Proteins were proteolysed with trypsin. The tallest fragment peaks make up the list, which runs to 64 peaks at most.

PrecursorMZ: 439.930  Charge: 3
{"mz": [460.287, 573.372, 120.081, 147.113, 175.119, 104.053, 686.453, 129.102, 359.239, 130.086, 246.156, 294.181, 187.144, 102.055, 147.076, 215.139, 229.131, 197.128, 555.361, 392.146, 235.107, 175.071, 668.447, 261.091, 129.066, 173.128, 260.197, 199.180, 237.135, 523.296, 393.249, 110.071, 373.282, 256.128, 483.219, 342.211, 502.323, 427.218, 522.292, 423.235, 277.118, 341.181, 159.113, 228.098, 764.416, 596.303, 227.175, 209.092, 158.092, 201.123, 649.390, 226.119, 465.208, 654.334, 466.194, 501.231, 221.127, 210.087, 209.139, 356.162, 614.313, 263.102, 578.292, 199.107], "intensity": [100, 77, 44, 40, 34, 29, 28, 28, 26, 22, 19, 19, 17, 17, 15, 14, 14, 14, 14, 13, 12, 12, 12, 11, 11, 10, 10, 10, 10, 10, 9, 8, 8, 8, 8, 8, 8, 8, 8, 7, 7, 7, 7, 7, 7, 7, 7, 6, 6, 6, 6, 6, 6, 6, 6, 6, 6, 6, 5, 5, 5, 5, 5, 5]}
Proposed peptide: SSVGTSLLLTLAR [0.99]
Modifications: none; Bond coverage: 7 of 12; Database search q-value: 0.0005; Precursor neutral mass: 1316.768 Da; Order not shown by the fragments: V3-L7
Matched peaks: 147.076 (a2), 158.092 (y1-NH3), 173.128 (SL-CO internal), 175.071 (b2), 175.119 (y1), 187.144 (LT-CO internal), 197.128 (LT-H2O internal), 199.180 (LL-CO internal), 201.123 (SL internal), 215.139 (LT internal), 227.175 (LL internal), 229.131 (y2-NH3), 246.156 (y2), 256.128 (b3-H2O), 342.211 (y3-NH3), 359.239 (y3), 460.287 (y4), 501.231 (b6-H2O), 555.361 (y5-H2O), 573.372 (y5), 614.313 (b7-H2O), 668.447 (y6-H2O), 686.453 (y6)